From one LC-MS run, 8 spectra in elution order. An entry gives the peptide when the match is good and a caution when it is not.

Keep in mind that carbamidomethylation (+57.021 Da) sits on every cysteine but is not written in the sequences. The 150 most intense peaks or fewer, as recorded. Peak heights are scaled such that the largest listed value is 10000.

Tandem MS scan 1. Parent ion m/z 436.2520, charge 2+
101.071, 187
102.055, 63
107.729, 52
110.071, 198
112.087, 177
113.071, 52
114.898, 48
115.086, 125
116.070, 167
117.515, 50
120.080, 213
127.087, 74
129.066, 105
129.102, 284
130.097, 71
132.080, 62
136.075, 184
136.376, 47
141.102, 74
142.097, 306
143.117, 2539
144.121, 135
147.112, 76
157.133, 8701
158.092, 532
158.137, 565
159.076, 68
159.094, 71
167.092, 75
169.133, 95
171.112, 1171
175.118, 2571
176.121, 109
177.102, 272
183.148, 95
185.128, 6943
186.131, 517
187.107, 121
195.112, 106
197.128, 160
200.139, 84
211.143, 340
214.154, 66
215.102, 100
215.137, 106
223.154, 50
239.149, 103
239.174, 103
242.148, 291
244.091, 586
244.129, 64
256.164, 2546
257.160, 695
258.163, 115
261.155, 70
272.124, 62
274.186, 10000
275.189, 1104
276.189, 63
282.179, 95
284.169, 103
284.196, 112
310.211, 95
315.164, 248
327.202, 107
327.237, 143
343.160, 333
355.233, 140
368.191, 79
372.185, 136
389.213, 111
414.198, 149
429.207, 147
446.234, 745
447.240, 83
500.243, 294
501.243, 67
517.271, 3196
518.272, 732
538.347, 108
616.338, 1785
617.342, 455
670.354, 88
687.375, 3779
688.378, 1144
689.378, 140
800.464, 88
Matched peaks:
274.186,y_2+
157.133,a_2+
185.128,b_2+
687.375,y_7+
517.271,y_5+
175.118,y_1+
256.164,b_3+
143.117,internal-AV-CO
616.338,y_6+
171.112,internal-AV
688.378,y_7+ M+1
275.189,y_2+ M+1
446.234,y_4+
518.272,y_5+ M+1
257.160,y_2-NH3+
244.091,internal-AGD
158.137,a_2+ M+1
158.092,y_1-NH3+
186.131,b_2+ M+1
617.342,y_6+ M+1
343.160,internal-VAGD
500.243,y_5-NH3+
242.148,internal-AVA
101.071,internal-AG-CO
112.087,R-NH3 immonium
429.207,y_4-NH3+
327.237,a_4+
355.233,b_4+
689.378,y_7+ M+2
372.185,y_3-NH3+
144.121,internal-AV-CO M+1
187.107,internal-DV-CO
258.163,y_2-NH3+ M+1
284.196,internal-LAV
389.213,y_3+
176.121,y_1+ M+1
129.066,internal-AG
215.102,internal-DV
670.354,y_7-NH3+
800.464,y_8+
447.240,y_4+ M+1
159.094,y_1-NH3+ M+1
501.243,y_5-NH3+ M+1
276.189,y_2+ M+2
272.124,internal-GDV
Interpretation: ALAVAGDVR
Match probability: 0.99
Molecular formula: C37H66N12O12
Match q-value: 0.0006

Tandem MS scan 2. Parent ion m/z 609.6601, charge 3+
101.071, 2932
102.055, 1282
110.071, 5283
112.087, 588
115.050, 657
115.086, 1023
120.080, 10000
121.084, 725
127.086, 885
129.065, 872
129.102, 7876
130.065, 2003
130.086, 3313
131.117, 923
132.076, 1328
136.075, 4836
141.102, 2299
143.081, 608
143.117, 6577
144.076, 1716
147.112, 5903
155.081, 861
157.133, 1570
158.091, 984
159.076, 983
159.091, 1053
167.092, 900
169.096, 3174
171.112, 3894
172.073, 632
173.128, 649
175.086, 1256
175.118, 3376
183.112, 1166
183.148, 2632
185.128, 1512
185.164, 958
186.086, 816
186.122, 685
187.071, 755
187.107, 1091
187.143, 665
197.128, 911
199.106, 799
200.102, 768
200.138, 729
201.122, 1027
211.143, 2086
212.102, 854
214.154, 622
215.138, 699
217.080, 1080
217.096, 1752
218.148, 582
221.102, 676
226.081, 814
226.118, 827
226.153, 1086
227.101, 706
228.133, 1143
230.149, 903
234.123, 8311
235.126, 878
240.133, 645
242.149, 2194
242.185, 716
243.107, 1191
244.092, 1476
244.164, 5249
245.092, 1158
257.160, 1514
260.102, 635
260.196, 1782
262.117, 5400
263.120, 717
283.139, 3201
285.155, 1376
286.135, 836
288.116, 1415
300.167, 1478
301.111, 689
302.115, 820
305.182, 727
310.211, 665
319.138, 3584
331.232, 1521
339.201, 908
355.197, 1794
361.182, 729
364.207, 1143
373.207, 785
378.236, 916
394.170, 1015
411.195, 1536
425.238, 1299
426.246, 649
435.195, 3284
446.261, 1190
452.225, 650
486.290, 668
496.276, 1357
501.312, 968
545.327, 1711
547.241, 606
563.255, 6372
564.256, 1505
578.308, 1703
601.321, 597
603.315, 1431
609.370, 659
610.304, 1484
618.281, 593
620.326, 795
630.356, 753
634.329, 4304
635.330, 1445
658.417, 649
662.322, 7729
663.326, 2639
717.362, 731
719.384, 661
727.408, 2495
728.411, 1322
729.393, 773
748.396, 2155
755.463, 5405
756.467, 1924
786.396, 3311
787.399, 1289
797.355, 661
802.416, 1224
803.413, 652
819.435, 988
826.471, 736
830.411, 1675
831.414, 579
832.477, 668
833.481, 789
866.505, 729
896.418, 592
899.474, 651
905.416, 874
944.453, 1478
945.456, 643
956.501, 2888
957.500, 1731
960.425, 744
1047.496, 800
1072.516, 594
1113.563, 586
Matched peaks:
129.102,y_1-H2O+
662.322,b_5+
563.255,b_4+
147.112,y_1+
755.463,y_7+
136.075,Y immonium
634.329,a_5+
130.086,y_1-NH3+
435.195,b_3+
283.139,internal-PAN
101.071,Q immonium
663.326,b_5+ M+1
756.467,y_7+ M+1
260.196,y_2+
545.327,y_5+
830.411,b_7+
411.195,internal-PANQ
331.232,y_3+
564.256,b_4+ M+1
944.453,b_8+
635.330,a_5+ M+1
496.276,internal-PIVDA
425.238,internal-PIVD
802.416,a_7+
446.261,y_4+
378.236,y_7++
339.201,internal-QPI
242.185,y_2-H2O+
310.211,internal-PIV
803.413,a_7+ M+1
658.417,y_6+
945.456,b_8+ M+1
1072.516,b_9+
112.087,R-NH3 immonium
831.414,b_7+ M+1
Interpretation: RYDQVPANQPIVDALK
Match probability: 0.99
Molecular formula: C81H131N23O25
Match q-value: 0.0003

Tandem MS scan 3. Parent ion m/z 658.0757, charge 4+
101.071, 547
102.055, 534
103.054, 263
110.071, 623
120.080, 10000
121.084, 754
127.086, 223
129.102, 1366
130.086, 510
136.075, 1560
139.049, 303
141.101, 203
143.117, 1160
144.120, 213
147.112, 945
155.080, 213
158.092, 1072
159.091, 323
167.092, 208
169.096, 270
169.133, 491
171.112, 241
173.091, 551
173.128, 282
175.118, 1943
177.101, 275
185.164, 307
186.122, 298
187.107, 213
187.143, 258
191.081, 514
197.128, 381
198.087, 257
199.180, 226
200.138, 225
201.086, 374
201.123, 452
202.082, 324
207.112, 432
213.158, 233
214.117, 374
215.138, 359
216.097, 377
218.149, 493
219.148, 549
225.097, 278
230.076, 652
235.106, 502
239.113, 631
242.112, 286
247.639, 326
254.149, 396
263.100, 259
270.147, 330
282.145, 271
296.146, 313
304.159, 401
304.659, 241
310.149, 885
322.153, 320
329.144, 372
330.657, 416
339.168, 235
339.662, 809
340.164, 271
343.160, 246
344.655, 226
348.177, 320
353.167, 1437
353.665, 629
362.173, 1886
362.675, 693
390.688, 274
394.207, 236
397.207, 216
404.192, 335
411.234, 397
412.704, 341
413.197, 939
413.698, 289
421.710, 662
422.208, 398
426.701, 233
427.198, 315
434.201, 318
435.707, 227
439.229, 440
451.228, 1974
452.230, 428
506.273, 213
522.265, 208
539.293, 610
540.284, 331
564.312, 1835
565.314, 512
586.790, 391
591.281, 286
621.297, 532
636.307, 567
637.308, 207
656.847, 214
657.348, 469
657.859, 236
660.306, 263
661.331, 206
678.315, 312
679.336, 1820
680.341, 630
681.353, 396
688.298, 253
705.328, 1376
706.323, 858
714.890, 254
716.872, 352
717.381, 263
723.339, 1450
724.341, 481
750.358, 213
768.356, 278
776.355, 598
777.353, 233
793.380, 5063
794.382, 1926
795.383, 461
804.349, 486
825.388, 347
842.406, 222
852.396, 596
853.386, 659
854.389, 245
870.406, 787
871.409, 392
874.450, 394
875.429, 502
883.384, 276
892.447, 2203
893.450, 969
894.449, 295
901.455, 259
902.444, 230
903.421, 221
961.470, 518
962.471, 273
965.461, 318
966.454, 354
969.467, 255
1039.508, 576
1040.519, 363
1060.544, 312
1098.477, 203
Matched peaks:
120.080,F immonium
136.075,Y immonium
129.102,y_1-H2O+
147.112,y_1+
310.149,b_3+
121.084,F immonium M+1
239.113,b_2+
110.071,H immonium
621.297,b_6+
961.470,y_9+
130.086,y_1-NH3+
218.149,y_2+
201.123,y_2-NH3+
681.353,y_13++
716.872,y_14++
678.315,b_13++
1060.544,y_10+
883.384,b_8+
962.471,y_9+ M+1
717.381,y_14++ M+1
200.138,y_2-H2O+
506.273,b_5+
750.358,b_7-H2O+
1098.477,b_10+
Interpretation: THAPVDFDTNVASTIVSHDAGYIAK
Match probability: 0.99
Molecular formula: C116H177N31O39
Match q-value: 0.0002

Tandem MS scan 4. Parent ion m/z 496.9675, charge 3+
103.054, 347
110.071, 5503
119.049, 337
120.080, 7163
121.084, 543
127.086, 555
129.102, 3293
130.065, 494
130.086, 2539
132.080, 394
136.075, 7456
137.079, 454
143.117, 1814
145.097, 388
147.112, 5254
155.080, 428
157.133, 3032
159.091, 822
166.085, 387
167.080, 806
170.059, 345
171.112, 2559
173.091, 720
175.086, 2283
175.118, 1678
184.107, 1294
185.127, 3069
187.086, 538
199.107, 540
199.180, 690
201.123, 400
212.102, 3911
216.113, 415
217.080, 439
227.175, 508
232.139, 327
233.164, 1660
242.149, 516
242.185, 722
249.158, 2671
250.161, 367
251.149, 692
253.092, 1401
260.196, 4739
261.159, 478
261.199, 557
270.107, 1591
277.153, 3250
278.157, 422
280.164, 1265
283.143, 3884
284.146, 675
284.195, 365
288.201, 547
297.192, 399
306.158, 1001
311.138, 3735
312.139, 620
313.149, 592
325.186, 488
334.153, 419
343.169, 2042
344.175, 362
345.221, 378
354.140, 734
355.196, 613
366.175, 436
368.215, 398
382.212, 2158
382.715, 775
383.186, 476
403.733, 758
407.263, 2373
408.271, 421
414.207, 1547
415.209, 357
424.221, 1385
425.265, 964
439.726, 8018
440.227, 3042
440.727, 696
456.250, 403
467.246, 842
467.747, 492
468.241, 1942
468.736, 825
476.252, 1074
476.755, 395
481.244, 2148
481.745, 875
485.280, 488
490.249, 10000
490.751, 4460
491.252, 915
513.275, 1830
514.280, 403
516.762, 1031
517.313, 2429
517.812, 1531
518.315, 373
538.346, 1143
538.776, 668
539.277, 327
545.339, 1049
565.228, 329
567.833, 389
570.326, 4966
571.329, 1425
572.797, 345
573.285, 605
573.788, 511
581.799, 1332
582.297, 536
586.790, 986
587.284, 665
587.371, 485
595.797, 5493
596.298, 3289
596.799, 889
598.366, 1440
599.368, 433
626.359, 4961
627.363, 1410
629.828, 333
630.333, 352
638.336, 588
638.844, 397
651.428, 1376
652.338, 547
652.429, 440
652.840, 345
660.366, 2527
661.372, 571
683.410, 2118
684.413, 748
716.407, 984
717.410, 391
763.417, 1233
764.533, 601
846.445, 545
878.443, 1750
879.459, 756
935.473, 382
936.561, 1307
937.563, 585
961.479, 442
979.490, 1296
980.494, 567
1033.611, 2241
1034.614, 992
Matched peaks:
110.071,H immonium
185.127,b_2+
157.133,a_2+
517.313,y_9++
1033.611,y_9+
175.118,y_1+
517.812,y_9++ M+1
651.428,y_5+
936.561,y_8+
538.346,y_4+
1034.614,y_9+ M+1
425.265,y_3+
937.563,y_8+ M+1
288.201,y_2+
261.159,y_4-NH3++
652.429,y_5+ M+1
567.833,y_10++
518.315,y_9++ M+2
284.195,b_3+
Interpretation: LAVATPGDLLLHIR
Match probability: 0.45
Other contenders: IAVATPGDILLHIR 0.45
The I/L forms fit the peaks equally well.
Probably co-isolated: RADAVLHDTPNILYFIK/4 at m/z 497.28, with y_1+ 147.112, y_2+ 260.196, b_3+ 343.169, y_3+ 407.263, b_4+ 414.207, b_5+ 513.275, y_4+ 570.326, b_6+ 626.359, y_5+ 683.410, b_7+ 763.417, b_8+ 878.443, b_9+ 979.490

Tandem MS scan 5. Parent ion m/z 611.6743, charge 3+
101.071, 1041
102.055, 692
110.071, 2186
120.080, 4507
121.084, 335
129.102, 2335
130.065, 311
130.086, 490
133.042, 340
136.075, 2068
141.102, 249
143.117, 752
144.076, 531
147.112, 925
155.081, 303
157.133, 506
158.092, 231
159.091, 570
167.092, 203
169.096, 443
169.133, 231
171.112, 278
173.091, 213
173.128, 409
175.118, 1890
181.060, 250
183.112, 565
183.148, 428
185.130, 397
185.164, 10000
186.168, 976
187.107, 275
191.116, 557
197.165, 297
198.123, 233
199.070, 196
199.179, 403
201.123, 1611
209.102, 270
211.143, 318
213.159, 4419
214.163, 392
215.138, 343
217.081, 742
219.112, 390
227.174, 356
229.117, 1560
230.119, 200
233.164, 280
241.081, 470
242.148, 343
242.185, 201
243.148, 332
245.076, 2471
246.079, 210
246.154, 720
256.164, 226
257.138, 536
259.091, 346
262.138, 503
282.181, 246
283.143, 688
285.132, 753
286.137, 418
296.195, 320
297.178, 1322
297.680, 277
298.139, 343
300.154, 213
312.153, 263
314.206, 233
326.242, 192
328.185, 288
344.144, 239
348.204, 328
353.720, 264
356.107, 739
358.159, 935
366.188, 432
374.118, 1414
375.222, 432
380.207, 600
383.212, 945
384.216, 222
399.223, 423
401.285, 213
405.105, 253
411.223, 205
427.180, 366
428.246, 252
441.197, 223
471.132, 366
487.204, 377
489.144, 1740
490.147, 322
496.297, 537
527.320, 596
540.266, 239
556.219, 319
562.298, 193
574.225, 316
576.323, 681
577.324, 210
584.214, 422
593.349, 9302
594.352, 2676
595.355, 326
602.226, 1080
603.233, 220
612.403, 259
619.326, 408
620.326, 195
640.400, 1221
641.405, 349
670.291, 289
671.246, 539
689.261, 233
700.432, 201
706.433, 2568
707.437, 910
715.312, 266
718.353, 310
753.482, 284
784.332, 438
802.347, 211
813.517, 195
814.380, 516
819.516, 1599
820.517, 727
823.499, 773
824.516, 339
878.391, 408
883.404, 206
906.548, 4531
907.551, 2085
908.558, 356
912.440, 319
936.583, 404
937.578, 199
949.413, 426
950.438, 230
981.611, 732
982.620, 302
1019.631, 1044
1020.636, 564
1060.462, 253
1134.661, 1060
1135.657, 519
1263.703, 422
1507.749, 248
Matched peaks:
185.164,a_2+
593.349,y_5+
906.548,y_8+
213.159,b_2+
594.352,y_5+ M+1
706.433,y_6+
245.076,internal-DE
110.071,H immonium
907.551,y_8+ M+1
175.118,y_1+
489.144,internal-DEED
201.123,internal-IS
819.516,y_7+
229.117,internal-ID
374.118,internal-DEE
297.178,y_5++
1134.661,y_10+
1019.631,y_9+
186.168,a_2+ M+1
383.212,y_3+
358.159,internal-IDE
707.437,y_6+ M+1
217.081,internal-DE-CO
356.107,internal-DEE-H2O
820.517,y_7+ M+1
246.154,y_2+
102.055,E immonium
576.323,y_5-NH3+
183.112,internal-IS-H2O
1020.636,y_9+ M+1
496.297,y_4+
1135.657,y_10+ M+1
814.380,b_7+
241.081,internal-EE-H2O
366.188,y_3-NH3+
183.148,internal-LP-CO
1263.703,y_11+
173.128,internal-IS-CO
199.179,internal-LL-CO
214.163,b_2+ M+1
487.204,internal-IDEE
227.174,internal-LL
908.558,y_8+ M+2
259.091,internal-EE
348.204,internal-PLH
595.355,y_5+ M+2
490.147,internal-DEED M+1
296.195,internal-ISL-H2O
211.143,internal-LP
328.185,internal-VID
297.680,y_5++ M+1
209.102,internal-HA
353.720,y_6++
314.206,internal-ISL
158.092,y_1-NH3+
384.216,y_3+ M+1
246.079,internal-DE M+1
577.324,y_5-NH3+ M+1
230.119,internal-ID M+1
326.242,b_3+
Interpretation: IVIDEEDISLLPLHAR
Match probability: 0.99
Molecular formula: C82H137N21O26
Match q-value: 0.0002

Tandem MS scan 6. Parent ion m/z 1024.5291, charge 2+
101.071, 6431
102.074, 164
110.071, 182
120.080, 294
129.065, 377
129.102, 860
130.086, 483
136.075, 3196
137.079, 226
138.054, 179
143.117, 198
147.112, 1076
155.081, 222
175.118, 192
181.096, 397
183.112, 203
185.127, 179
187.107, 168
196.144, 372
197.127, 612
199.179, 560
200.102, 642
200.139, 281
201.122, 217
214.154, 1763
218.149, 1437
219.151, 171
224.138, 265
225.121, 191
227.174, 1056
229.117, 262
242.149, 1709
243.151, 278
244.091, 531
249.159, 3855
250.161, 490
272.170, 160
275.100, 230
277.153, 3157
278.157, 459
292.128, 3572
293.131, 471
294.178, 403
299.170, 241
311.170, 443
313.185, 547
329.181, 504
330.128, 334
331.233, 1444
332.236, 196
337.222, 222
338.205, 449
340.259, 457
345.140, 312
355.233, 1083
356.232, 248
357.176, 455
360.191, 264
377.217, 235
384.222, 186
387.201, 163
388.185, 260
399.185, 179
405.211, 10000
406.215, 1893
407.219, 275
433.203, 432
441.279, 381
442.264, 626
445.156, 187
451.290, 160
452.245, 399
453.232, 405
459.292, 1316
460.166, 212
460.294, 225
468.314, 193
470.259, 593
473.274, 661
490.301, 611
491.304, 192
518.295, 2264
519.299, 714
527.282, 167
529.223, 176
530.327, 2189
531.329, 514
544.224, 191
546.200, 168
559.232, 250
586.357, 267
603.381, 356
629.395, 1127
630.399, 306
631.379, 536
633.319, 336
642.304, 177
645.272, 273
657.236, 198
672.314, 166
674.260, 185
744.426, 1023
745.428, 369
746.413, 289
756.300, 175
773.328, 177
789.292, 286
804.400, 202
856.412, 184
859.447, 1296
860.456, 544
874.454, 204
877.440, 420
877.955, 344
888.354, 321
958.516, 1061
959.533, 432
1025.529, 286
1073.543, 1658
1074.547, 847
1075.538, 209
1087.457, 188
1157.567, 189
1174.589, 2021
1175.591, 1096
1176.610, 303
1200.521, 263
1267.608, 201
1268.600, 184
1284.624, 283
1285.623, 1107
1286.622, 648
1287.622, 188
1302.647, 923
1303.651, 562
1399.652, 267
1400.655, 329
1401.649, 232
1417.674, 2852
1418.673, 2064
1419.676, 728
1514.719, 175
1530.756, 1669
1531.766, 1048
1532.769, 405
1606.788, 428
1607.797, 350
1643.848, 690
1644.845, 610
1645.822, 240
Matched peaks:
405.211,b_3+
101.071,Q immonium
249.159,a_2+
292.128,internal-YQ
136.075,Y immonium
277.153,b_2+
1417.674,y_13+
518.295,b_4+
530.327,y_5+
1418.673,y_13+ M+1
1174.589,y_11+
406.215,b_3+ M+1
214.154,internal-QL-CO
242.149,internal-QL
1530.756,y_14+
1073.543,y_10+
331.233,y_3+
218.149,y_2+
459.292,y_4+
859.447,y_8+
629.395,y_6+
1285.623,y_12-NH3+
1175.591,y_11+ M+1
355.233,internal-QLL
147.112,y_1+
958.516,y_9+
227.174,internal-LL
1531.766,y_14+ M+1
744.426,y_7+
1302.647,y_12+
129.102,y_1-H2O+
1074.547,y_10+ M+1
1419.676,y_13+ M+2
519.299,b_4+ M+1
1643.848,y_15+
1286.622,y_12-NH3+ M+1
200.102,internal-AQ
442.264,y_4-NH3+
490.301,a_4+
1644.845,y_15+ M+1
470.259,internal-QLLD
1303.651,y_12+ M+1
199.179,internal-LL-CO
313.185,internal-AQL
860.456,y_8+ M+1
631.379,b_5+
244.091,internal-DQ
531.329,y_5+ M+1
250.161,a_2+ M+1
130.086,y_1-NH3+
293.131,internal-YQ M+1
278.157,b_2+ M+1
357.176,internal-LDQ
877.440,y_16-H2O++
1532.769,y_14+ M+2
441.279,y_4-H2O+
745.428,y_7+ M+1
603.381,a_5+
330.128,internal-DVD
1400.655,y_13-NH3+
345.140,internal-DQT
630.399,y_6+ M+1
200.139,y_2-H2O+
243.151,internal-QL M+1
407.219,b_3+ M+2
1399.652,y_13-H2O+
229.117,internal-LD
388.185,b_3-NH3+
299.170,internal-VAQ
377.217,a_3+
1401.649,y_13-NH3+ M+1
137.079,Y immonium M+1
460.294,y_4+ M+1
201.122,y_2-NH3+
460.166,internal-DQTD
332.236,y_3+ M+1
491.304,a_4+ M+1
1157.567,y_11-NH3+
1287.622,y_12-NH3+ M+2
445.156,internal-DVDD
384.222,internal-AQLA
185.127,internal-LA
219.151,y_2+ M+1
102.074,Q immonium M+1
387.201,b_3-H2O+
Interpretation: IYQLLDQTDVDDVAQLAK
Match probability: 0.99
Molecular formula: C90H146N22O32
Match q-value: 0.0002

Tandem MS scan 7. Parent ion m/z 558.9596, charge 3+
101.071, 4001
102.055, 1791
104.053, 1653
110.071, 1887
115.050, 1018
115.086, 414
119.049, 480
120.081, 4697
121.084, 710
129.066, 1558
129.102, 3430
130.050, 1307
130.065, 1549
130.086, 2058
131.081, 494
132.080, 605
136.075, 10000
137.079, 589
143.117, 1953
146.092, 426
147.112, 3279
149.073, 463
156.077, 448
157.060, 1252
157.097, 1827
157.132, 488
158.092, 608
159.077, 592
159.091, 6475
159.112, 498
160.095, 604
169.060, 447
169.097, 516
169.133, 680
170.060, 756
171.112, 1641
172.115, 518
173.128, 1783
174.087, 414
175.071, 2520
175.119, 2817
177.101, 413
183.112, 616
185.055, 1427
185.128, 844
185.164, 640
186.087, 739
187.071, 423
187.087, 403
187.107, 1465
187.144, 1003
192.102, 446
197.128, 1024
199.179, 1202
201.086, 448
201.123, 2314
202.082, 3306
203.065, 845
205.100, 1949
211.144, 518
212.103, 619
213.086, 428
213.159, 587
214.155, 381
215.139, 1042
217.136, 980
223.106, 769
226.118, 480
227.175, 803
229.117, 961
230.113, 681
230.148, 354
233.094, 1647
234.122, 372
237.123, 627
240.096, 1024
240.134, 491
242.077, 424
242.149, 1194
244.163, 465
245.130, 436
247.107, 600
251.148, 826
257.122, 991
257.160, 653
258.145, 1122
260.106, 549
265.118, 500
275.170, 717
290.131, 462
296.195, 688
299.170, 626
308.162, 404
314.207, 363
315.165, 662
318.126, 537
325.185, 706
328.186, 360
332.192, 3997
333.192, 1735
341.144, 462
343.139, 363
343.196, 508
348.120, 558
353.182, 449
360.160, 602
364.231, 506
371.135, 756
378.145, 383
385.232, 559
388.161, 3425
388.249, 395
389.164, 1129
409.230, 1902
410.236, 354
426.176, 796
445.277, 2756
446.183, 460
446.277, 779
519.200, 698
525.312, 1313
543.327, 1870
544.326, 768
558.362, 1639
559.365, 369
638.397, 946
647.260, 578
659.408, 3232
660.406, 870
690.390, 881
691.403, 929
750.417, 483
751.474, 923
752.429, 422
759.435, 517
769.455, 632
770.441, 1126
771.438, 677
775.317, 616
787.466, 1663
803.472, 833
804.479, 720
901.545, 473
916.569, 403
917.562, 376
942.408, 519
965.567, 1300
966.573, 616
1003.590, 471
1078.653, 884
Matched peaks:
159.091,W immonium
101.071,Q immonium
332.192,y_3+
129.102,y_1-H2O+
388.161,b_3+
202.082,b_2+
147.112,y_1+
659.408,y_6+
445.277,y_4+
130.086,y_1-NH3+
333.192,y_3+ M+1
787.466,y_7+
104.053,M immonium
185.055,b_2-NH3+
389.164,b_3+ M+1
770.441,y_7-NH3+
258.145,y_2-NH3+
660.406,y_6+ M+1
446.277,y_4+ M+1
371.135,b_3-NH3+
275.170,y_2+
325.185,internal-IQT-H2O
519.200,b_4+
771.438,y_7-NH3+ M+1
315.165,y_3-NH3+
257.160,y_2-H2O+
769.455,y_7-H2O+
299.170,internal-IGQ
775.317,b_6+
160.095,W immonium M+1
647.260,b_5+
385.232,y_7-H2O++
343.196,internal-IQT
446.183,internal-WMQ
174.087,a_2+
Interpretation: SNWMQQIQTLIGQK
Match probability: 0.99
Molecular formula: C73H119N21O22S
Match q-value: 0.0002

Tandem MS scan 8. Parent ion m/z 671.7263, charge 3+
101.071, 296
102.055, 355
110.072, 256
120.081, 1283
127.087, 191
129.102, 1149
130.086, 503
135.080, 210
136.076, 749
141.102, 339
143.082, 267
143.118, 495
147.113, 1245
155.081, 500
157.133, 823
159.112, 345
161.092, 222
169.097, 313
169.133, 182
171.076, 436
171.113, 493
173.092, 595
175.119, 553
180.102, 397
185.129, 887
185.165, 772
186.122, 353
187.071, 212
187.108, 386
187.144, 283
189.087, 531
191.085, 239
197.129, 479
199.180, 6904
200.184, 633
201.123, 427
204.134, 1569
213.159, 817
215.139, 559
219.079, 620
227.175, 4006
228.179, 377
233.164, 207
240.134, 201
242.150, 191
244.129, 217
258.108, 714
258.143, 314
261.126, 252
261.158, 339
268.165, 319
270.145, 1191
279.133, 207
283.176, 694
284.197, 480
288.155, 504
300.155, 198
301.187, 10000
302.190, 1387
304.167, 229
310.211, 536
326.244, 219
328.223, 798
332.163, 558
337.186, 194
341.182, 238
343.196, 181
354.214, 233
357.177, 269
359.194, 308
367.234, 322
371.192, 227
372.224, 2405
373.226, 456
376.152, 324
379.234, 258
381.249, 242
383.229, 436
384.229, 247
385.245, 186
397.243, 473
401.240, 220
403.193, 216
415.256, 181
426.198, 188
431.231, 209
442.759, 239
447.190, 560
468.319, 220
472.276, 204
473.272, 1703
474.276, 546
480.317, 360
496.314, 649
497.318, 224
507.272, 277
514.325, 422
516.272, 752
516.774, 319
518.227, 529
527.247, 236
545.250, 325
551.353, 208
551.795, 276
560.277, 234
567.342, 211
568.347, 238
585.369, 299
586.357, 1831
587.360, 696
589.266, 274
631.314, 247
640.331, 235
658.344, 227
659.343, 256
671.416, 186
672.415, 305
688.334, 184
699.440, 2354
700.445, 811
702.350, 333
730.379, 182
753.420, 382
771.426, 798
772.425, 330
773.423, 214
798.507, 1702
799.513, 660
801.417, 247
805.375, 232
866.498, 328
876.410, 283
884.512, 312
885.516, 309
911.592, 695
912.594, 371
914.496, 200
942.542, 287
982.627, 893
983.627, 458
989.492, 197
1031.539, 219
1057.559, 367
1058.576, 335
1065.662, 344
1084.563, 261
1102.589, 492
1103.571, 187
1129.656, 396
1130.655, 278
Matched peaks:
301.187,y_3+
199.180,a_2+
227.175,b_2+
372.224,y_4+
699.440,y_7+
586.357,y_6+
473.272,y_5+
798.507,y_8+
204.134,y_2+
302.190,y_3+ M+1
147.113,y_1+
270.145,internal-TAP
129.102,y_1-H2O+
982.627,y_10+
185.129,internal-AL
157.133,internal-AL-CO
213.159,internal-LV
700.445,y_7+ M+1
328.223,b_3+
771.426,b_8+
185.165,internal-LV-CO
258.108,internal-AAD
587.360,y_6+ M+1
911.592,y_9+
283.176,y_3-H2O+
799.513,y_8+ M+1
496.314,b_5-H2O+
200.184,a_2+ M+1
219.079,internal-M[+15.9949]A
173.092,internal-TA
447.190,internal-ADIM[+15.9949]
215.139,internal-IT
332.163,internal-IM[+15.9949]A
474.276,y_5+ M+1
310.211,b_3-H2O+
189.087,internal-TS
288.155,internal-TSV
130.086,y_1-NH3+
155.081,internal-PG
143.118,internal-VA-CO
171.113,internal-VA
1102.589,b_11+
284.197,internal-ALV
197.129,internal-IT-H2O
397.243,b_4-H2O+
983.627,y_10+ M+1
373.226,y_4+ M+1
171.076,internal-TS-H2O
383.229,internal-LTAP
514.325,b_5+
1129.656,y_11+
187.108,y_2-NH3+
753.420,b_8-H2O+
228.179,b_2+ M+1
912.594,y_9+ M+1
186.122,y_2-H2O+
1065.662,y_11-CH4SO+
141.102,internal-AP-CO
772.425,b_8+ M+1
866.498,b_9-H2O+
376.152,internal-DIM[+15.9949]
258.143,internal-SVA
169.097,internal-AP
884.512,b_9+
885.516,b_9+ M+1
359.194,internal-TSVA
187.144,internal-IT-CO
1130.655,y_11+ M+1
357.177,internal-VAAD
143.082,internal-AA
1084.563,b_11-H2O+
261.126,internal-IM[+15.9949]
384.229,internal-LTAP M+1
191.085,internal-M[+15.9949]A-CO
568.347,y_6-H2O+
354.214,y_4-H2O+
371.192,internal-AADI
497.318,b_5-H2O+ M+1
161.092,internal-TS-CO
401.240,internal-ITSV
1031.539,b_10+
326.244,internal-LVL
773.423,b_8+ M+2
187.071,internal-AD
431.231,internal-M[+15.9949]ALV
240.134,internal-SVA-H2O
300.155,internal-ADI
242.150,internal-VAA
127.087,internal-PG-CO
415.256,b_4+
Interpretation: IITSVAADIM[+15.9949]ALVLLTAPGK
Match probability: 0.99
Molecular formula: C91H161N21O27S
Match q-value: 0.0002

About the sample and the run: The proteins underwent trypsin digestion. Instrument and fragmentation method: Q Exactive HF, HCD.